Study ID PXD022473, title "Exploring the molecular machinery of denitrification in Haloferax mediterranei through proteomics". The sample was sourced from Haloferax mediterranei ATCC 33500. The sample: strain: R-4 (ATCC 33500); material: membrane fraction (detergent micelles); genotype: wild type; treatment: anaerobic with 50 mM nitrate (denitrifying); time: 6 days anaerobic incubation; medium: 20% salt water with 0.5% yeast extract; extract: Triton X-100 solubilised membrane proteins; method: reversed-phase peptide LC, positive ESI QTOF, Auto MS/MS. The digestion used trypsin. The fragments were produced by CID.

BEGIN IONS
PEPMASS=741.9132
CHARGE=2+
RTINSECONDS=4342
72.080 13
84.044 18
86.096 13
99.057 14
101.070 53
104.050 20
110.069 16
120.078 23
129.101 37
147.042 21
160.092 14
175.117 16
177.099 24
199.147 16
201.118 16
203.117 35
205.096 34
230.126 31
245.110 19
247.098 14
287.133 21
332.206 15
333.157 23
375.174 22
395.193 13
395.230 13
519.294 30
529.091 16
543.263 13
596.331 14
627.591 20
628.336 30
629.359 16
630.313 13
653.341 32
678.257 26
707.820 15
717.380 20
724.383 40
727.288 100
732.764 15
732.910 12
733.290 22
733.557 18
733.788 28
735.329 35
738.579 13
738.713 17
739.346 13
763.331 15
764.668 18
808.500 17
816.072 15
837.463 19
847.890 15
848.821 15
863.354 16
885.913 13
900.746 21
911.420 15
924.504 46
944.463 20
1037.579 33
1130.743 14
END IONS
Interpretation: GFQLLSIAGGHAGVR - secure
Modified residues: none
Elemental formula: C66H107N21O18
Calculated monoisotopic mass: 1481.8103 Da
Precursor error: +1.0 ppm
Share of listed intensity explained: 35%
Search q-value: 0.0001
Protein match: Acylaminoacyl-peptidase (yuxL, I3R363)
Position in protein: 390-404
Taxon: Haloferax mediterranei
Order not fixed by the main ion series: G1-F2, G10-V14
Assigned peaks:
101.070 → imm. Q
924.504 → y10+
724.383 → y8+
205.096 → b2+
1037.579 → y11+
653.341 → y7+
519.294 → y11++
628.336 → b6-H2O+
177.099 → a2+
333.157 → b3+
120.078 → imm. F
837.463 → y9+
84.044 → imm. Q-NH3
110.069 → imm. H
175.117 → y1+
596.331 → y6+
72.080 → imm. V
86.096 → imm. L/I
732.910 → precursor-H2O++